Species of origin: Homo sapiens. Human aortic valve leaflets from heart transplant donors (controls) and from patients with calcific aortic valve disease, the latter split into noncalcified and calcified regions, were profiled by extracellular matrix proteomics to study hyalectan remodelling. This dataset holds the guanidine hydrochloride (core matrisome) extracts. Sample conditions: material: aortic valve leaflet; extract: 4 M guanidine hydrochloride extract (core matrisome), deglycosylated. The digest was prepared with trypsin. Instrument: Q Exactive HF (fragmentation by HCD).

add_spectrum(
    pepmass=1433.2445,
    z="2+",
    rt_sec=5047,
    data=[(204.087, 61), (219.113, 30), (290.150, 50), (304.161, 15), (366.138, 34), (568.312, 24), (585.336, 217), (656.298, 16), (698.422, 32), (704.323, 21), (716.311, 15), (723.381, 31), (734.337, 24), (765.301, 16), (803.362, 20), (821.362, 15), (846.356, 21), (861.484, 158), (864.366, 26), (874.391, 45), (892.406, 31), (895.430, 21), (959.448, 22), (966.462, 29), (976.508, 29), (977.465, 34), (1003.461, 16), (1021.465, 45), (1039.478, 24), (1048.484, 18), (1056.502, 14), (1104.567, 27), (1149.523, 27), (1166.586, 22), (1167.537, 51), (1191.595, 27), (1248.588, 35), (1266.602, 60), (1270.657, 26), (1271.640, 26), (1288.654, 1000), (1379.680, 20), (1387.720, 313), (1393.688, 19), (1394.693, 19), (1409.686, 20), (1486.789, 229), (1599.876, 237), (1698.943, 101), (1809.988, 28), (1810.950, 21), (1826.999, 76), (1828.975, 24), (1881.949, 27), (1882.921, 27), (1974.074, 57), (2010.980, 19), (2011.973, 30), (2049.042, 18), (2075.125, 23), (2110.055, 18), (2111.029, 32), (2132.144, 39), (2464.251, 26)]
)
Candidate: AFAIDDTGTFQVIVVPSGADYIPALER
Posterior probability: 0.99
PTMs: none; Molecular formula: C131H201N31O41; Monoisotopic mass: 2864.4596 Da; Precursor mass error: +5.2 ppm; Matched intensity: 81%; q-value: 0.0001
Annotated peaks: 1288.654 y12 | 1387.720 y13 | 1599.876 y15 | 1486.789 y14 | 585.336 y5 | 861.484 y7 | 1698.943 y16 | 1826.999 y17 | 1266.602 b12 | 1974.074 y18 | 1167.537 b11 | 290.150 b3 | 1021.465 b10-H2O | 874.391 b9-H2O | 2132.144 y20 | 1248.588 b12-H2O | 698.422 y6 | 892.406 b9 | 219.113 b2 | 976.508 y8 | 1809.988 y17-NH3 | 1104.567 y10 | 1149.523 b11-H2O | 1191.595 y11 | 1270.657 y12-H2O | 1271.640 y12-NH3 | 734.337 b7 | 1039.478 b10 | 568.312 y5-NH3 | 2075.125 y19 | 1379.680 b13 | 304.161 y2